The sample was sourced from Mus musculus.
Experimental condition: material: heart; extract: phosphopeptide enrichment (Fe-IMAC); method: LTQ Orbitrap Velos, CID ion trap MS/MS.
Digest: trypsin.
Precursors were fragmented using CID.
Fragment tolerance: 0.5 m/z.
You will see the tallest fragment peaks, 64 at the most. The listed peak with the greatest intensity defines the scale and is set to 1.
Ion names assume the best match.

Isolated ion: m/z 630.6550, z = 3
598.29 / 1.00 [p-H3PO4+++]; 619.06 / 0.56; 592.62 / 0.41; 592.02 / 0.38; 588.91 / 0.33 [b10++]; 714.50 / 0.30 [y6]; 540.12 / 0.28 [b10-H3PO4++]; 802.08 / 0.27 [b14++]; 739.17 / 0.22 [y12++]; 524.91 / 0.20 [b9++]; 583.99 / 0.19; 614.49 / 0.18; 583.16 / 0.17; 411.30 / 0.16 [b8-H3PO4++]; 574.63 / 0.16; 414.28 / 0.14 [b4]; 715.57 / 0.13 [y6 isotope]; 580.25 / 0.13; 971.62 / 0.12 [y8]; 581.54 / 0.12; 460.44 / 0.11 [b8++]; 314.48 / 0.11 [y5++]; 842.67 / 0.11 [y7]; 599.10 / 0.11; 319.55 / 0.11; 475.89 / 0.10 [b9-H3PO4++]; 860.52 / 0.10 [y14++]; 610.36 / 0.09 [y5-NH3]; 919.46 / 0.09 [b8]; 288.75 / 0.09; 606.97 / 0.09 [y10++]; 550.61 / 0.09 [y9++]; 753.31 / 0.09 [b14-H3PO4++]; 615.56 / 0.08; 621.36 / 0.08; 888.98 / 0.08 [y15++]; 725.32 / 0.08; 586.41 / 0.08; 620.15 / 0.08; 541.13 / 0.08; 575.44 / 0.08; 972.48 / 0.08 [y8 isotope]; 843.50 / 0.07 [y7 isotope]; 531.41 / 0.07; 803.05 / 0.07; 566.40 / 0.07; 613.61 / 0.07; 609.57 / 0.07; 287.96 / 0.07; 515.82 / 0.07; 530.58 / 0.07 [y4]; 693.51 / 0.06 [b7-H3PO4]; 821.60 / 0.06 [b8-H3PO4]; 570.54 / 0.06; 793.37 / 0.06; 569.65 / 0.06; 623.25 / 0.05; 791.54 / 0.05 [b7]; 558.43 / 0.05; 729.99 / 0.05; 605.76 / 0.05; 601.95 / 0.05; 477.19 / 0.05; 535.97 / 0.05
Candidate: LGSRPS[Phospho]IQEQSPLELR (75%); or LGS[Phospho]RPSIQEQSPLELR (25%)
Species: Mus musculus